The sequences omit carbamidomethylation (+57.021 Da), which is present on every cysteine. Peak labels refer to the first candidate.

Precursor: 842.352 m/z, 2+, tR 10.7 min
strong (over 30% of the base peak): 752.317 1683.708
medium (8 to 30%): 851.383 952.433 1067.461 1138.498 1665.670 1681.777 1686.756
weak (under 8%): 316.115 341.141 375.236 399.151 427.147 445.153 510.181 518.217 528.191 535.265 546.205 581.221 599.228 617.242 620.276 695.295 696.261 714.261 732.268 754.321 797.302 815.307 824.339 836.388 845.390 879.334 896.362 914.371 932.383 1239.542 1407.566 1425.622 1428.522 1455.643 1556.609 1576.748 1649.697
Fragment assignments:
  375.236 y3
  535.265 y4
  695.295 y5
  752.317 y6
  851.383 y7
  952.433 y8
  1067.461 y9
  1138.498 y10
  1239.542 y11
  620.276 y11(2+)
  316.115 b3
  445.153 b4
  546.205 b5
  617.242 b6
  732.268 b7
  932.383 b9
  427.147 b4-H2O
  528.191 b5-H2O
  599.228 b6-H2O
  714.261 b7-H2O
  815.307 b8-H2O
  914.371 b9-H2O
ID: EEGETADTVGCCSLR
Match probability: 0.99
Could also be: -
PTMs: only the fixed ones; Chemical formula: C64H106N20O29S2; Calculated mass: 1682.6876 Da; Matched intensity: 41%; Neutral mass: 1682.689 Da; Stretches of unproven order: E1-G3, S13-R15

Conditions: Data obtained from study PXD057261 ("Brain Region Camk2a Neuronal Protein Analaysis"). Taxonomy: Mus musculus. Recorded for this sample: extract: BONCAT-labelled protein enrichment (DBCO beads). Digest: trypsin. Recorded on timsTOF Pro.